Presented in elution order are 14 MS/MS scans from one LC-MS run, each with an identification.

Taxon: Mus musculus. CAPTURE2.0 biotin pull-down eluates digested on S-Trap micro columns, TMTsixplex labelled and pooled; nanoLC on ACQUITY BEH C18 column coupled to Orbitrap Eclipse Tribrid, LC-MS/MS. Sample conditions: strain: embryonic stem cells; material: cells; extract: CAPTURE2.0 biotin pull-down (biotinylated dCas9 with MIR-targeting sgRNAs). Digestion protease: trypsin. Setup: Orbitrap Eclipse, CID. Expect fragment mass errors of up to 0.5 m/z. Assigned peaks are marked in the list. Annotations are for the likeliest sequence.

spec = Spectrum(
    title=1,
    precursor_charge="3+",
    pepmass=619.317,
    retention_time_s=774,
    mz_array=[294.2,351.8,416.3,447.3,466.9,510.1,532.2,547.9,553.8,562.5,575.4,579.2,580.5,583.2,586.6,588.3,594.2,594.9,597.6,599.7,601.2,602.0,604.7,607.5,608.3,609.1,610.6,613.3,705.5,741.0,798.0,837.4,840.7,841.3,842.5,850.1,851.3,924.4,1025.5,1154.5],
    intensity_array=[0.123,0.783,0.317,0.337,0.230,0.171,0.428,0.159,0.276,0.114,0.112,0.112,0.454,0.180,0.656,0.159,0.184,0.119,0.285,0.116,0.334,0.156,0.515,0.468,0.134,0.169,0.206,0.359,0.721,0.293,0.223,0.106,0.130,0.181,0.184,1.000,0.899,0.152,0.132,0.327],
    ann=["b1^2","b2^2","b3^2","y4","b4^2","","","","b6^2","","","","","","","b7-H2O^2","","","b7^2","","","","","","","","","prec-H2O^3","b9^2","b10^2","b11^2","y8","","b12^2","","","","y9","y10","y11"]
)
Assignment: [TMT6plex]-K[TMT6plex]DETSSSSEANSR (99%)
Backbone bonds with an ion: 11 of 12
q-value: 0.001
Stretches of unproven order: S8-E9

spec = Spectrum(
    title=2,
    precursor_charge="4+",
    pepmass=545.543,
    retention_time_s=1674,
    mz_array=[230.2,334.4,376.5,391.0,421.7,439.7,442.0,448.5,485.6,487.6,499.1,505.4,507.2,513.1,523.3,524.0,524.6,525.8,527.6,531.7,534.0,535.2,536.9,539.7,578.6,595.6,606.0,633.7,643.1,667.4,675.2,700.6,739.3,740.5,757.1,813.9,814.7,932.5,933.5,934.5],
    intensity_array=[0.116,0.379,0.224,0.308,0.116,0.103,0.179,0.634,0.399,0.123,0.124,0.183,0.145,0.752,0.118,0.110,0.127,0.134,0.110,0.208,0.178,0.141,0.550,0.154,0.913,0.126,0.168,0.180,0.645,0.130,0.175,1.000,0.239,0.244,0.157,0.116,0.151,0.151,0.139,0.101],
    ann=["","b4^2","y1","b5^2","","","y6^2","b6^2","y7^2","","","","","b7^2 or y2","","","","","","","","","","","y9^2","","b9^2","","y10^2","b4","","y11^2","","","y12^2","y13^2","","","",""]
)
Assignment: [TMT6plex]-HSVNLDEGESAQAVHK[TMT6plex] (99%)
Backbone bonds with an ion: 8 of 15
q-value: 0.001
Stretches of unproven order: H1-V3, G8-E9, A11-H15

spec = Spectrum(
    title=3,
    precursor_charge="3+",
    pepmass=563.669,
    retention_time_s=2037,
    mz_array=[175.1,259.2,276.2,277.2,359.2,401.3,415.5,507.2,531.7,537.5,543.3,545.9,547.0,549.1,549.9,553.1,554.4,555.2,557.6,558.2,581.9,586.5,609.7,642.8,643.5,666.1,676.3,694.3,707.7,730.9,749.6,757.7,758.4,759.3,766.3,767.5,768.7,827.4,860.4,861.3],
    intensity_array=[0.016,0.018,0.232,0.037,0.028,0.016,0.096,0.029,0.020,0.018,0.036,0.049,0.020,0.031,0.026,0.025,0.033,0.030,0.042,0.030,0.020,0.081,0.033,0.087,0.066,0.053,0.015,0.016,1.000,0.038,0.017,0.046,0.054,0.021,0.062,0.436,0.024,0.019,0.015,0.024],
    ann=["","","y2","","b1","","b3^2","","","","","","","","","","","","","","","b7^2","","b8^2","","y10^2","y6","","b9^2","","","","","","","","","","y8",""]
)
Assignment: [TMT6plex]-EIK[TMT6plex]PSSALETR (99%)
Backbone bonds with an ion: 6 of 10
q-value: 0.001
Stretches of unproven order: I2-K3, P4-S5, S6-A7, T10-R11

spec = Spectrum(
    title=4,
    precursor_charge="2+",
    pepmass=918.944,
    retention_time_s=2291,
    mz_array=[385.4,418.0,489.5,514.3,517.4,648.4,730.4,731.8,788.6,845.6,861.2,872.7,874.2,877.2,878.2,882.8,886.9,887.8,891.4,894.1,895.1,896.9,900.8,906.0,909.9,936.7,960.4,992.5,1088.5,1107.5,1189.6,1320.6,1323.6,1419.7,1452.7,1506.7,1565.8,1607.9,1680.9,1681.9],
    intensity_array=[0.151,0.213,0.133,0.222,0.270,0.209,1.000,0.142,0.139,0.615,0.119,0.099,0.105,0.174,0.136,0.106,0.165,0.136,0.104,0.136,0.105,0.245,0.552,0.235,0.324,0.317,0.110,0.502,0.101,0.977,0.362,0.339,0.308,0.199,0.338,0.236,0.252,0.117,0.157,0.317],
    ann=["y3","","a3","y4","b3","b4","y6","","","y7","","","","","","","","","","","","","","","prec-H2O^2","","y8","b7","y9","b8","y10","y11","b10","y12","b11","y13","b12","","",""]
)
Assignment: [TMT6plex]-TSVMTQDDSEELPR (99%)
Backbone bonds with an ion: 11 of 13
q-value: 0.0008
Stretches of unproven order: S9-E10, P13-R14

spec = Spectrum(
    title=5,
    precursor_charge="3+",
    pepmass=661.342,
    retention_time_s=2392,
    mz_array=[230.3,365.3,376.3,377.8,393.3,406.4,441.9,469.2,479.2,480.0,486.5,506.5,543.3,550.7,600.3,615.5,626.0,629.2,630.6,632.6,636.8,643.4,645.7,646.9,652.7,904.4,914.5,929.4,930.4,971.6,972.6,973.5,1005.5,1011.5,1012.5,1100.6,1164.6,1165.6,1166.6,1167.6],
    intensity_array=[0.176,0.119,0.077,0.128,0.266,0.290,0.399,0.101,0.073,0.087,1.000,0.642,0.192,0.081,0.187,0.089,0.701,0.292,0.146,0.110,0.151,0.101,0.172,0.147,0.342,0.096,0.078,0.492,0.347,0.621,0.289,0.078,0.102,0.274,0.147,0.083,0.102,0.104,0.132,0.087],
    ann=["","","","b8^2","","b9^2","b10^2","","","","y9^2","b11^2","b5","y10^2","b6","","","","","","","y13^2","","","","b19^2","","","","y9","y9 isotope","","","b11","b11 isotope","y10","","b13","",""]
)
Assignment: [TMT6plex]-GGGAAGPGGAEPGEDTALLR (90%)
Backbone bonds with an ion: 9 of 19
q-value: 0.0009
Stretches of unproven order: G1-A5, P12-G13, E14-L19

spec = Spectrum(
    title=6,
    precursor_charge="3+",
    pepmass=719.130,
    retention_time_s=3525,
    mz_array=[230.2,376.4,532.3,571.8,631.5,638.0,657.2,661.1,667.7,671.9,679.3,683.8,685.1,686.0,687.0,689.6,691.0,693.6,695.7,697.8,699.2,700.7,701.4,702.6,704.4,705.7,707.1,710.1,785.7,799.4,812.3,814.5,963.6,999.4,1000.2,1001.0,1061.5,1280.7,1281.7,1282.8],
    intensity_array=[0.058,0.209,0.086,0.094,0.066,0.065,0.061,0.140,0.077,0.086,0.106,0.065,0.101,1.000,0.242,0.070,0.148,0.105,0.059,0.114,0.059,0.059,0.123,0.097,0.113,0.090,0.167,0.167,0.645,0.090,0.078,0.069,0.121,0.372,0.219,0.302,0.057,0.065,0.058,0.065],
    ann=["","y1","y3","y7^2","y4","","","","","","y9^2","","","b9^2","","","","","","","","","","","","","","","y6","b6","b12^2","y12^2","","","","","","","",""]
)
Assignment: [TMT6plex]-GQIASLTLK[TMT6plex]PGVGVK[TMT6plex] (99%)
Backbone bonds with an ion: 7 of 14
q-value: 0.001
Stretches of unproven order: G1-I3, A4-L6, T7-L8, P10-G11, G13-V14

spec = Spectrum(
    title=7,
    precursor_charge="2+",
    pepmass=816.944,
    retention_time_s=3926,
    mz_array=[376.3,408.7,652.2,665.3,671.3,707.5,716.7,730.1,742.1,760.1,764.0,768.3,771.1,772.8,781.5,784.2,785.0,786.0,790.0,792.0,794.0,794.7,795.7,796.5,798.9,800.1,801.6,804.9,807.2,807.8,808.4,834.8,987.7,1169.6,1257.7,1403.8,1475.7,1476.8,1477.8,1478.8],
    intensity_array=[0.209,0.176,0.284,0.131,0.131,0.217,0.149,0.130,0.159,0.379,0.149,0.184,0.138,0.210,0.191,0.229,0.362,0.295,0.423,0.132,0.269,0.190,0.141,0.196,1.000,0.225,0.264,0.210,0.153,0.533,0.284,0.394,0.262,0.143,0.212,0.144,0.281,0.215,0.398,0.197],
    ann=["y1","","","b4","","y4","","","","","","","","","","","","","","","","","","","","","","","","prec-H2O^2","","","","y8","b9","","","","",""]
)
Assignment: [TMT6plex]-SFNSFNSLMK[TMT6plex] (90%)
Backbone bonds with an ion: 4 of 9
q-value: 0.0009
Stretches of unproven order: S1-F2, N3-S4, F5-N6, S7-M9

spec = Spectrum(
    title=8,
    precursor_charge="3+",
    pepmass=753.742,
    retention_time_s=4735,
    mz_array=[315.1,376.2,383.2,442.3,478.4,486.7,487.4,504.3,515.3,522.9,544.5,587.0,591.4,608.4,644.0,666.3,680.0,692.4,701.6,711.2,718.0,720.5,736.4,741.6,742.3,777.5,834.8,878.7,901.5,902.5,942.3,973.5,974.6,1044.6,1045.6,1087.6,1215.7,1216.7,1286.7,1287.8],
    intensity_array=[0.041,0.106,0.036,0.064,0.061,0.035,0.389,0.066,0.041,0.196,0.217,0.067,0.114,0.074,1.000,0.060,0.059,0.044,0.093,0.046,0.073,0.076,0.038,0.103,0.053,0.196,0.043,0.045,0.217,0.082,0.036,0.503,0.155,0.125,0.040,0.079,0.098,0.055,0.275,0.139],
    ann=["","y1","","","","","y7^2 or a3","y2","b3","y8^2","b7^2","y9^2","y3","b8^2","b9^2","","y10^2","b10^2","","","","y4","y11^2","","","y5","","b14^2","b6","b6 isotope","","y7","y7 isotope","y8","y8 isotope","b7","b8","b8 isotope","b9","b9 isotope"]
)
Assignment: [TMT6plex]-DAVWSLWQAPVGESQK[TMT6plex] (99%)
Backbone bonds with an ion: 12 of 15
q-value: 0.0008
Stretches of unproven order: D1-V3, W4-S5

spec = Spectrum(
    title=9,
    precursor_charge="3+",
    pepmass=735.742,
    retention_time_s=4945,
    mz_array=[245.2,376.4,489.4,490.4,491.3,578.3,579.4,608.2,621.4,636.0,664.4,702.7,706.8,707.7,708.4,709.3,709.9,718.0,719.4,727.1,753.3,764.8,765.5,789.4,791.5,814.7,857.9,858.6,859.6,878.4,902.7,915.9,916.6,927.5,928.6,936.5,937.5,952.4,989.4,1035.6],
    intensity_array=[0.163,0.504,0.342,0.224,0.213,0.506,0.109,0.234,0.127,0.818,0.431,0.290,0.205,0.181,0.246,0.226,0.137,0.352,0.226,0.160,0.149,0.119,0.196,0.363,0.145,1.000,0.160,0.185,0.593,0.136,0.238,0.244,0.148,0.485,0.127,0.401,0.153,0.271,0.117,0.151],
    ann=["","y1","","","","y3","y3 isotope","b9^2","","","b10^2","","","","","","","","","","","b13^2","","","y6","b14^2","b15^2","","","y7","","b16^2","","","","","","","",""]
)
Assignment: [TMT6plex]-IPDNLGLDFISGGVSDK[TMT6plex] (90%)
Backbone bonds with an ion: 7 of 16
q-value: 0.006
Stretches of unproven order: I1-F9

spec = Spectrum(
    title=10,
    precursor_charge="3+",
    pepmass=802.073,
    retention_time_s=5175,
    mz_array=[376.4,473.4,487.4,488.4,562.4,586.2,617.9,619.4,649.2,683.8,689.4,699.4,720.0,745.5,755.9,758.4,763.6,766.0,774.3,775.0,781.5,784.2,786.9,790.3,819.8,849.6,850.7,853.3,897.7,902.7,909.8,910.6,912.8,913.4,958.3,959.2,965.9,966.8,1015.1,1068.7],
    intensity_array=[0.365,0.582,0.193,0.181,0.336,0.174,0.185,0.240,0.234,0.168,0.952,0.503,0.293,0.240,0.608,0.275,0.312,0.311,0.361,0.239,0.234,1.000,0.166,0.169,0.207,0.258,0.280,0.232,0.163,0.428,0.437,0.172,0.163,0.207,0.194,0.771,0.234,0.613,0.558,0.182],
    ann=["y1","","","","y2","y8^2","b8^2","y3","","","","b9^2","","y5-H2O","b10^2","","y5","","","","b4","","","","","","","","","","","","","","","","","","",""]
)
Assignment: [TMT6plex]-FFC[Carbamidomethyl]PPPC[Carbamidomethyl]VYLMGSGWK[TMT6plex] (90%)
Backbone bonds with an ion: 8 of 15
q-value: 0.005
Stretches of unproven order: F1-P4, P5-V8, G12-S13

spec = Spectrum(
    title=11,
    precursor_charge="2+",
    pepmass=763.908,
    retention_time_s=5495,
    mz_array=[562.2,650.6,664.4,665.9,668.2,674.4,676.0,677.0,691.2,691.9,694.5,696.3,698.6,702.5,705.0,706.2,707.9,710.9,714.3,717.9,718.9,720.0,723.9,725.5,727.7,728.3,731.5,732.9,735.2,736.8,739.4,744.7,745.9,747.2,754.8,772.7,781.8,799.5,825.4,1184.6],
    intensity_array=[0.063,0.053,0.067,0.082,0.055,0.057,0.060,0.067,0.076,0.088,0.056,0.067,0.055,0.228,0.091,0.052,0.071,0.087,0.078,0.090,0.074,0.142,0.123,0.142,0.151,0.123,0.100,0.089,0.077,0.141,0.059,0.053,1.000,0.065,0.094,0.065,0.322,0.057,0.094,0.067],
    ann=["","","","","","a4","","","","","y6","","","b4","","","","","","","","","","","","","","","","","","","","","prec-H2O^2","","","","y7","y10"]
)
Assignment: [TMT6plex]-LLMDMALFMGR (90%)
Backbone bonds with an ion: 3 of 10
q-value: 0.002
Stretches of unproven order: L2-D4, A6-R11

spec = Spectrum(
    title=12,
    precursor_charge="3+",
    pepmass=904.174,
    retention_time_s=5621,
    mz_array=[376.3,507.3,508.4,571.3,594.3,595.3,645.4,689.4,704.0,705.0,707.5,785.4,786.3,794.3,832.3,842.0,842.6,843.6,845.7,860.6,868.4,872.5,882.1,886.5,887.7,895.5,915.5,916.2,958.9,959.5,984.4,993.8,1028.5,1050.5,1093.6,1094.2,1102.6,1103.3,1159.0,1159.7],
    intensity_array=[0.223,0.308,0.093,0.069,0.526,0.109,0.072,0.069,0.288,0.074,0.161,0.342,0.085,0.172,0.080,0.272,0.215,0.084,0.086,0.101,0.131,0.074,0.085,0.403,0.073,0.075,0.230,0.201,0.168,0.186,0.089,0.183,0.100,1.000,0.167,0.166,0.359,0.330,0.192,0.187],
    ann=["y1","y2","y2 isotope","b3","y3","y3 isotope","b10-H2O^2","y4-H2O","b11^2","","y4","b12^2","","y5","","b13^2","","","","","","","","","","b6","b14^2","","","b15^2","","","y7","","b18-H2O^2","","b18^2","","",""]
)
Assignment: [TMT6plex]-VLEPVQPDSLVYIFSSLSMK[TMT6plex] (90%)
Backbone bonds with an ion: 11 of 19
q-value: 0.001
Stretches of unproven order: V1-E3, P4-Q6, P7-V11

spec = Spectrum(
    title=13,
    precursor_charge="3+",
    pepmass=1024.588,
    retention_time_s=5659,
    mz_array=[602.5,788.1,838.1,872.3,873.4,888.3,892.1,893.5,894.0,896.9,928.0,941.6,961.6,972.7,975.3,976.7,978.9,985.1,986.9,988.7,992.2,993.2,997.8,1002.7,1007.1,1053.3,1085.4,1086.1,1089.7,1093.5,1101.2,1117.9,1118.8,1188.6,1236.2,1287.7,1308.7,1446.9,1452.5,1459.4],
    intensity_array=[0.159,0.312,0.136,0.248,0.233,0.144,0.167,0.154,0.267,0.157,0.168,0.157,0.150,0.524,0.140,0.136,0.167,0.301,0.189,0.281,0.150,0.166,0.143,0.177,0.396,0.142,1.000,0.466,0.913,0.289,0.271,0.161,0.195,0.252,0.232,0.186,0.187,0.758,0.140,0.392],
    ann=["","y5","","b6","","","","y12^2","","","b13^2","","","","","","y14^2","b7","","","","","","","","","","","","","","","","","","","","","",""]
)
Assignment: [TMT6plex]-LDAVEDLMAVPDK[TMT6plex]VTEVADLLK[TMT6plex] (90%)
Backbone bonds with an ion: 6 of 21
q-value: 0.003
Stretches of unproven order: L1-D6, A9-V10, P11-K13, V14-V17, A18-K22

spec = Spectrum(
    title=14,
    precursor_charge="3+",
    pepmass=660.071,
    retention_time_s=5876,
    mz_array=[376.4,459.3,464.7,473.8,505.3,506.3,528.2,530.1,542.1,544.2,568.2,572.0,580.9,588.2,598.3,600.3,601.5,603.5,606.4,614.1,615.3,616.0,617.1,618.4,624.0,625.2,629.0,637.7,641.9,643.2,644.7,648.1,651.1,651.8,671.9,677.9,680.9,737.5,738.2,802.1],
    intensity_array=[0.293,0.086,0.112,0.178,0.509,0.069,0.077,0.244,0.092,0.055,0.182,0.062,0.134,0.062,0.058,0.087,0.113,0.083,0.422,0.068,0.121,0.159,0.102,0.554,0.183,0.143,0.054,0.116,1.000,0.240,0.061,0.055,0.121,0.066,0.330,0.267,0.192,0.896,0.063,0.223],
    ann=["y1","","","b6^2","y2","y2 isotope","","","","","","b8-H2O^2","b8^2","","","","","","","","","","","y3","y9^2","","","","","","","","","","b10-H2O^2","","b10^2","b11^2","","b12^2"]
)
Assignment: [TMT6plex]-NFIQTILTSLIEK[TMT6plex] (90%)
Backbone bonds with an ion: 6 of 12
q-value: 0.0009
Stretches of unproven order: N1-Q4, T5-I6, L7-T8, S9-L10